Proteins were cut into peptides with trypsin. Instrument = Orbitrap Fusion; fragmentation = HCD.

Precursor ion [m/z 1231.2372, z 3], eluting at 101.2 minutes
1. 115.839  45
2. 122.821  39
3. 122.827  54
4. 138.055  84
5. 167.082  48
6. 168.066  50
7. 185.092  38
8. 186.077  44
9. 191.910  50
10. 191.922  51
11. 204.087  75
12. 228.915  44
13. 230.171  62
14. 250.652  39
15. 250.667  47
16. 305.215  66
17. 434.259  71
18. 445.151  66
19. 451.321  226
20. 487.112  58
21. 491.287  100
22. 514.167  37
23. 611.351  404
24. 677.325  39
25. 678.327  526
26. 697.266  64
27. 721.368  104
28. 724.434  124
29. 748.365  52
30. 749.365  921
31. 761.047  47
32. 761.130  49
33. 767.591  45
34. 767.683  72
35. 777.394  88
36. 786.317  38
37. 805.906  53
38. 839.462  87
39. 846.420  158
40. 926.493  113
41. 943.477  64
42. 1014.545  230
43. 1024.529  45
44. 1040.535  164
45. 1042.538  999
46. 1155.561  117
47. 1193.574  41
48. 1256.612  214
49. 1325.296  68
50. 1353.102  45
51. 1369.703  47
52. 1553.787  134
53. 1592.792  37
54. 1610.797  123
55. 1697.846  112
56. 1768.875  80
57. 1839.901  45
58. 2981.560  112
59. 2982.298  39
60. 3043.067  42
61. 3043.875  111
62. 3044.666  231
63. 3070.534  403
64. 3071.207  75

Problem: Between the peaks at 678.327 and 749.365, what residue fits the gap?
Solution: Difference 71.038, in line with alanine (A) (residue mass 71.037).

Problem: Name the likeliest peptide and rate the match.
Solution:
1) (tmtpro)-EEDAPPVPS(ph)PTSC(cam)TAASGPSLTDNSDIC(cam)K(tmtpro) | 95%

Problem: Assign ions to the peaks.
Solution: 451.32: y1 +K(tmtpro), 611.35: y2 +C(cam), 724.43: y3 +I, 839.46: y4 +D, 926.49: y5 +S, 1040.54: y6 +N, 1155.56: y7 +D, 1256.61: y8 +T, 1369.70: y9 +L, 1553.79: y11 +PS, 777.39: y11++, 1610.80: y12 +G, 805.91: y12++, 1697.85: y13 +S, 1768.88: y14 +A, 1839.90: y15 +A, 1193.57: y20++, 434.26: b1 +(tmtpro)-E, 678.33: b3 +ED, 749.37: b4 +A, 846.42: b5 +P, 943.48: b6 +P, 1042.54: b7 +V, 1592.79: y12-H2O, 1024.53: b7-H2O, 721.37: a4, 1014.55: a7, 167.08: internal PS-H2O, 185.09: internal PS, 305.22: cleaved tag

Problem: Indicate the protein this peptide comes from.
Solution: Eukaryotic translation initiation factor 4 gamma 3 (Eif4g3, Q80XI3), residues 306 to 334.

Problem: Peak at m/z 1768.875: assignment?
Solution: That's y14 at m/z 1768.875, in other words the last 14 residues (ASGPSLTDNSDICK), charge 1+.

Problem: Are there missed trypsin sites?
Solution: There are none.